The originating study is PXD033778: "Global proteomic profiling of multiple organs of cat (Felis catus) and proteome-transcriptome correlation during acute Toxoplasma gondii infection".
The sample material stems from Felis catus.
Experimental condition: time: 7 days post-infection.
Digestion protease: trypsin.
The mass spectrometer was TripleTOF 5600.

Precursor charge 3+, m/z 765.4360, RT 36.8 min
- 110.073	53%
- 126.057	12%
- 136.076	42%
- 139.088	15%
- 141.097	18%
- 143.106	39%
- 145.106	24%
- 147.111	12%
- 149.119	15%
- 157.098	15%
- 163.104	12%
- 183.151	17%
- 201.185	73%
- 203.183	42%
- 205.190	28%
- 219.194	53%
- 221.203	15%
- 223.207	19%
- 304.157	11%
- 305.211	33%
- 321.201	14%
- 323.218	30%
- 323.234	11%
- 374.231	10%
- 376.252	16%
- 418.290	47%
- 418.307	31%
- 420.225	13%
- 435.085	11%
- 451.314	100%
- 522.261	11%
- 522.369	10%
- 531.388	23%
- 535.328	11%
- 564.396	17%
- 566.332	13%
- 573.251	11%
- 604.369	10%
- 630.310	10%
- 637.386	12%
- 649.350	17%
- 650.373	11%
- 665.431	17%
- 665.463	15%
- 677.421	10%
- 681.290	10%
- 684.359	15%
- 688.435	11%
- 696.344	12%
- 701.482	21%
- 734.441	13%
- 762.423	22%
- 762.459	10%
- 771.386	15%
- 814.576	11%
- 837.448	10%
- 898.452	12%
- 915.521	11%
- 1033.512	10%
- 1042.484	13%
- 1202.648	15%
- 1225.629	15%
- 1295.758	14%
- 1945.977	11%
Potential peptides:
- (itraq8)-LILGLM(ox)MPPAHYDAK(itraq8) (prob. 0.55)
- (itraq8)-LILGLMM(ox)PPAHYDAK(itraq8) (prob. 0.45)
The peaks do not settle the modification site.
Source protein: Annexin (ANXA6, A0ABI7Y8N5)
Protein positions: 495-509
Species: Felis catus
Observed mass: 2293.286 Da
Explained peaks (first sequence):
451.314	y1
637.386	y3
1202.648	y8
418.290	b1
531.388	b2
701.482	b4
814.576	b5
110.073	imm H
136.076	imm Y
305.211	cleaved tag